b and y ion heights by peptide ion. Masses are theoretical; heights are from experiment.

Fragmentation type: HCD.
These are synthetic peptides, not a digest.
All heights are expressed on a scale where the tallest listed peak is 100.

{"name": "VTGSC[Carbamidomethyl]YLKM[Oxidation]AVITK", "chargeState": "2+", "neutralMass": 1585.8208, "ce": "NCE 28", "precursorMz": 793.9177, "mz": [147.113,201.123,248.160,345.177,361.245,460.313,505.208,531.350,564.265,613.799,621.833,665.349,678.385,693.860,720.865,744.383,781.355,806.480,909.450,919.565,1082.628,1127.522,1226.591,1242.658,1339.675,1386.712,1440.723], "h": [34,15,100,8,49,11,6,9,24,15,16,22,20,67,15,83,16,22,13,19,21,19,53,13,40,9,12], "ann": ["y1","b2","y2","b4","y3","y4","b5","y5","b10 2+","b11 2+","y10 2+","y11 2+","y6","y12 2+","b13 2+","y13 2+","b7","y7","b8","y8","y9","b10","b11","y10","b12","y12","b13"]}

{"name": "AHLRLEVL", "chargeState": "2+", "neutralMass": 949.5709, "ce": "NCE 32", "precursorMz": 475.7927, "mz": [132.102,209.103,231.170,239.648,296.190,322.187,360.711,410.245,440.274,478.288,591.373,629.398,720.415,742.482,819.484,879.541], "h": [27,63,9,5,5,5,73,22,48,8,3,24,78,100,22,6], "ann": ["y1","b2","y2","b4 2+","b5 2+","b3","b6 2+","b7 2+","y7 2+","b4","b5","y5","b6","y6","b7","y7"]}

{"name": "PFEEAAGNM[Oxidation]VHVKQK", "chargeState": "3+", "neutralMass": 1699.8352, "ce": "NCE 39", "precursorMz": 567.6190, "mz": [147.113,245.128,275.171,320.200,374.171,403.266,500.274,502.335,503.214,528.785,564.303,574.251,599.822,639.394,645.288,664.343,702.309,738.462,816.352,885.497,999.540,1056.562,1127.599,1198.636], "h": [65,100,45,7,45,73,6,36,20,12,12,17,8,64,9,5,6,20,10,6,5,13,9,7], "ann": ["y1","b2","y2","y5 2+","b3","y3","y8 2+","y4","b4","y9 2+","y10 2+","b5","y11 2+","y5","b6","y12 2+","b7","y6","b8","y7","y8","y9","y10","y11"]}